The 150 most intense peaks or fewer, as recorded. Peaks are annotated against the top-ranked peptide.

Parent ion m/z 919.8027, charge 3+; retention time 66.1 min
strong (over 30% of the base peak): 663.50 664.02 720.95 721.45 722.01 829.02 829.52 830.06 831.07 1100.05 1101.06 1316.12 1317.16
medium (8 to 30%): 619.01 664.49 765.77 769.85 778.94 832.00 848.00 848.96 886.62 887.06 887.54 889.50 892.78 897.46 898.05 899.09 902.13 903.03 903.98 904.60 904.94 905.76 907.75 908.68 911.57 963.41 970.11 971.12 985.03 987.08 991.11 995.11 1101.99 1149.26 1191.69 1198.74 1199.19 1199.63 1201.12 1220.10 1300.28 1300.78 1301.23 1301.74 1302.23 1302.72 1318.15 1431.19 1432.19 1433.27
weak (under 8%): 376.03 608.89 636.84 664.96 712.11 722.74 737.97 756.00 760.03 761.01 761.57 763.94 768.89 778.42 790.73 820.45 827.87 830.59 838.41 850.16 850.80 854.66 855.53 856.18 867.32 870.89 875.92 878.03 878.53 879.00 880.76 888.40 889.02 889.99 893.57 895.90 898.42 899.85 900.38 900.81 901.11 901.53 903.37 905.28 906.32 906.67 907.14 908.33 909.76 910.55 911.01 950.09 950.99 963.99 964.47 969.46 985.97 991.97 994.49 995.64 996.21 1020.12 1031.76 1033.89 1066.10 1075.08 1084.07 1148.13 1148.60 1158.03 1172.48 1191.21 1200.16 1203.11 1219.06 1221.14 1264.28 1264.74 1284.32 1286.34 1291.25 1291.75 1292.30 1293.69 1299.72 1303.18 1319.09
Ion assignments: 376.03 [y1 +K[TMT6plex]]; 664.02 [y9++]; 720.95 [y10++ +D]; 778.94 [y11++ +D]; 886.62 [y13++ +N[Deamidated]T]; 995.11 [y15++ +SE]; 1199.19 [y18++ +TFC[Carbamidomethyl]]; 608.89 [b3 +[TMT6plex]-MTF]; 856.18 [b5 +C[Carbamidomethyl]S]; 985.03 [b6 +E]; 1100.05 [b7 +N[Deamidated]]; 1201.12 [b8 +T]; 1316.12 [b9 +D]; 1431.19 [b10 +D]; 1191.69 [b18++]; 970.11 [y6-NH3]; 829.02 [b12++ or y12++]; 971.12 [y6-NH3 M+1]; 985.97 [b6 M+1]; 1101.06 [b7 M+1]; 1317.16 [b9 M+1]; 1432.19 [b10 M+1]
Sequence: [TMT6plex]-MTFC[Carbamidomethyl]SEN[Deamidated]TDDLLLRPTQEK[TMT6plex]
Match confidence: 65%
Not ruled out: [TMT6plex]-MTFC[Carbamidomethyl]SENTDDLLLRPTQEK[TMT6plex] via the M+1 peak, probability 25%
Protein: Hepatic triacylglycerol lipase (LIPC, P11150) | Protein's organism: Homo sapiens | Observed mass: 2756.386 Da

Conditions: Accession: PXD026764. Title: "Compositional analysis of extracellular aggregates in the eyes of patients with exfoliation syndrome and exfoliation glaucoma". Sample origin: Homo sapiens. Conditions of this sample: material: lens capsule; fraction: 23% acetonitrile elution step. Proteins were digested with trypsin. Instrument used: Orbitrap Fusion. Fragmentation used: CID. The fragment scans are low resolution (about ±0.5 m/z).